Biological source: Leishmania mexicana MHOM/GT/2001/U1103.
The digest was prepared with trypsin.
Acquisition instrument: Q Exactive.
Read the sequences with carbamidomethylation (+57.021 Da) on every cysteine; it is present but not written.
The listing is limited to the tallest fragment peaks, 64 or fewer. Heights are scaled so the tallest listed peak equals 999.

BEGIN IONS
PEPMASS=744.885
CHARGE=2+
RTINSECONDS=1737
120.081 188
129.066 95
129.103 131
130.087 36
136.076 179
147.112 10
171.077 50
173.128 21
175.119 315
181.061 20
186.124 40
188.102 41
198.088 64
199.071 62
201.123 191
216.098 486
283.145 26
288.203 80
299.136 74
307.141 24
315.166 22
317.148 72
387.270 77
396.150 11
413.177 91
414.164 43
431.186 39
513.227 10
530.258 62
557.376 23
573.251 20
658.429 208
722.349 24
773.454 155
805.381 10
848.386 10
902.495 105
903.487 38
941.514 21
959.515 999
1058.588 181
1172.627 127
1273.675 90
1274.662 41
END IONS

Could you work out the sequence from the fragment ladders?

The precursor sits at m/z 744.885 with charge 2+, so the neutral mass is 1487.755 Da.

y ions: C-terminus first, starting mass water plus a proton (19.018):
y1 175.119: +156.101 = R
y2 288.203: +113.084 = L/I
y3 387.270: +99.067 = V
y5 557.376: +170.106 = a mass that would fit A + V, or G + L/I
y6 658.429: +101.053 = T
y7 773.454: +115.025 = D
y8 902.495: +129.041 = E
y9 959.515: +57.020 = G
y10 1058.588: +99.073 = V
y11 1172.627: +114.039 = N
y12 1273.675: +101.048 = T
Delta (MH+ - last y): 215.09 = a mass that would fit N + T, or Q + S

Series: b; read from: N-terminus; start: a proton (1.007):
b2 216.098: +215.091 = a mass that would fit N + T, or Q + S
b3 317.148: +101.050 = T
b4 431.186: +114.038 = N
b5 530.258: +99.072 = V

From these steps alone: [gap 215.091]TNVGEDT[gap 170.106]VLR. L = Leu or Ile.

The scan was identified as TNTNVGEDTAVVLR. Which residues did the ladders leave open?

Gap 215.091 -> TN (215.091)
Gap 170.106 -> AV (170.106)
The peptide's calculated mass is 1487.758 Da.

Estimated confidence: 0.99
Peak annotations: 175.119 = y1; 188.102 = a2; 198.088 = b2-H2O; 199.071 = b2-NH3; 216.098 = b2; 288.203 = y2; 299.136 = b3-H2O; 315.166 = internal TNV; 317.148 = b3; 387.270 = y3; 413.177 = b4-H2O; 414.164 = b4-NH3; 431.186 = b4; 513.227 = b5-NH3; 530.258 = b5; 557.376 = y5; 658.429 = y6; 773.454 = y7; 902.495 = y8; 941.514 = y9-H2O; 959.515 = y9; 1058.588 = y10; 1172.627 = y11; 1273.675 = y12